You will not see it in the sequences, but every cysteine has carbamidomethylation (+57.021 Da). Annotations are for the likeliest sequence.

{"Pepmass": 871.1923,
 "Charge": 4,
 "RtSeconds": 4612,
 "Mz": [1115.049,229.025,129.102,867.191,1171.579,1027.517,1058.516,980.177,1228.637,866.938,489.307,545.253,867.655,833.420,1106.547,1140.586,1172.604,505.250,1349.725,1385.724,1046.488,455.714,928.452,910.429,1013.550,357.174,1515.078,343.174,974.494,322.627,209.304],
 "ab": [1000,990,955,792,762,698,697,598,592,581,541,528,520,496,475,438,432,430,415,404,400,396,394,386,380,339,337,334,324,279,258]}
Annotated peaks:
* 833.420 = y9
* 1058.516 = y19²⁺
* 1115.049 = y20²⁺ +L
* 1171.579 = y21²⁺ +L
* 545.253 = b5
* 357.174 = b7²⁺ +PA
* 1027.517 = b11
* 1140.586 = b12 +I
* 1013.550 = b19²⁺
* 928.452 = y17-NH3²⁺
* 1106.547 = y20-NH3²⁺
* 910.429 = b10-H2O
* 455.714 = b10-H2O²⁺
* 505.250 = b11-H2O²⁺
* 1349.725 = b14-NH3
* 866.938 = p-NH3⁴⁺
* 867.191 = p-NH3⁴⁺ 13C
Candidate: KACANPAAGSVILLENLRFHVEEEGKGKDASGN
Probability correct: 90%
Runners-up: n/a
Elemental formula: C148H241N45O50S
Calculated mass: 3480.7420 Da
Intensity explained: 57%
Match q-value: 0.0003
Protein: Phosphoglycerate kinase 1 (PGK1, P00558)
Species: Homo sapiens
Observed mass: 3480.740 Da

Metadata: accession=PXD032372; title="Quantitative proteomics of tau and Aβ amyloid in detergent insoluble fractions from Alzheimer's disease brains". The sample comes from Homo sapiens. Sample details: material: frontal cortex; clinical group: Alzheimer's disease. The protease used was Lys-N. The instrument was Orbitrap Eclipse, and the fragmentation method was HCD.